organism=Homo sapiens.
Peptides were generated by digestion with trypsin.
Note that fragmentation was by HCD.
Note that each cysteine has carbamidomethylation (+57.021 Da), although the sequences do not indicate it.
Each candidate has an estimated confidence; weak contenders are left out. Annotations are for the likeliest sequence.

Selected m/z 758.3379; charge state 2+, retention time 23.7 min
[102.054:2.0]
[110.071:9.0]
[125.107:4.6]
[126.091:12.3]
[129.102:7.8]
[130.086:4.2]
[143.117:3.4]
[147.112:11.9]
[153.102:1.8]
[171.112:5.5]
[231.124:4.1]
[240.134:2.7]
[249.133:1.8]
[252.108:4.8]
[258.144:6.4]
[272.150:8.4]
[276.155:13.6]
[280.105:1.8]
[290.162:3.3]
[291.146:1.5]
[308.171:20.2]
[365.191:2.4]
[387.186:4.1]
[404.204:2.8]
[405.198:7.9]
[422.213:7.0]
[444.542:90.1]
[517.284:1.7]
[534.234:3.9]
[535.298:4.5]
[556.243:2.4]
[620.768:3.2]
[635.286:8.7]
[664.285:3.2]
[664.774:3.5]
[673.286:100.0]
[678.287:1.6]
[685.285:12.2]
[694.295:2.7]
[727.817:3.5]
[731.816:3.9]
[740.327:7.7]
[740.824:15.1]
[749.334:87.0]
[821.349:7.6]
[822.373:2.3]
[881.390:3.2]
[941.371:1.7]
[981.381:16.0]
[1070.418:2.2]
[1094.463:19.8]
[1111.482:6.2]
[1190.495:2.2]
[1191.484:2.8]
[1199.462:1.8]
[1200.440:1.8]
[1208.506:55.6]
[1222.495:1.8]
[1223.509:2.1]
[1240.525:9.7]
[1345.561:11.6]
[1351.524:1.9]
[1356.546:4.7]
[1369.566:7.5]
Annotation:
147.112  y1
276.155  y2
405.198  y3
534.234  y4
635.286  y5
821.349  y7
981.381  y8
1094.463  y9
1208.506  y10
1345.561  y11
673.286  y11^2+
171.112  b1
308.171  b2
422.213  b3
535.298  b4
881.390  b7
1111.482  b9
556.243  b9^2+
1240.525  b10
620.768  b10^2+
1369.566  b11
685.285  b11^2+
129.102  y1-H2O
130.086  y1-NH3
258.144  y2-H2O
387.186  y3-H2O
1190.495  y10-H2O
1191.484  y10-NH3
664.285  y11-H2O^2+
664.774  y11-NH3^2+
290.162  b2-H2O
291.146  b2-NH3
404.204  b3-H2O
517.284  b4-H2O
143.117  a1
749.334  parent-H2O^2+
252.108  int(HN)
365.191  int(HNL)
102.054  immonium E
110.071  immonium H
Peptide matches:
* (+42.01)-KHNLCGETEEEK (0.99)
Molecular formula: C61H98N18O25S; Error: -3.9 ppm; Explained intensity: 73%